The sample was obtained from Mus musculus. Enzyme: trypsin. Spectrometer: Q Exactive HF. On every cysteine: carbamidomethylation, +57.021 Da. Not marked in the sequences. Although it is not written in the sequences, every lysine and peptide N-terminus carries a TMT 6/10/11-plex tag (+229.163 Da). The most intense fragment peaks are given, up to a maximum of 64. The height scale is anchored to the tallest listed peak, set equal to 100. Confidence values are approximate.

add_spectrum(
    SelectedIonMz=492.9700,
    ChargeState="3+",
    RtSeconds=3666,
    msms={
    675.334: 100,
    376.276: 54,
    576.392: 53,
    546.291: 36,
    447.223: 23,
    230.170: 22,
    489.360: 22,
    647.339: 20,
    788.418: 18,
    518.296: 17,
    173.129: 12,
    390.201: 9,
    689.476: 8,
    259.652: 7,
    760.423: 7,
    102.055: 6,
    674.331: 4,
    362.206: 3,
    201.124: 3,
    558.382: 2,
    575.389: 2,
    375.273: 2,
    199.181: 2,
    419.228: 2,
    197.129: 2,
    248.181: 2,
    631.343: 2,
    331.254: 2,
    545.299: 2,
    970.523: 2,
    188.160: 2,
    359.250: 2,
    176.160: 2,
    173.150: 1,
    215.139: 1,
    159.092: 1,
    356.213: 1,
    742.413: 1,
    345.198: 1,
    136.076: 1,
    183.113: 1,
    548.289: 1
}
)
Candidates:
1. CGVEIISLK (confidence 99%)
Modifications: only the fixed ones
Formula: C60[13C]8H119N13[15N]2O18S
Calculated mass: 1475.8787 Da
Precursor error: +6.4 ppm
Share of listed intensity explained: 92%
Backbone bonds with an ion: 8 of 8
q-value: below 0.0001
Protein: Long-chain-fatty-acid--CoA ligase 1 (Acsl1, P41216)
Organism: Mus musculus
Neutral mass: 1475.888 Da
Annotated peaks:
- 376.28: y(1) +K
- 489.36: y(2) +L
- 576.39: y(3) +S
- 689.48: y(4) +I
- 390.20: b(1) +C
- 447.22: b(2) +G
- 546.29: b(3) +V
- 675.33: b(4) +E
- 788.42: b(5) +I
- 359.25: y(1)-17
- 558.38: y(3)-18
- 970.52: b(7)-18
- 362.21: a(1)
- 419.23: a(2)
- 518.30: a(3)
- 647.34: a(4)
- 760.42: a(5)
- 173.13: internal-IS-28
- 183.11: internal-IS-18
- 201.12: internal-IS
- 102.06: immonium E
- 230.17: tag ion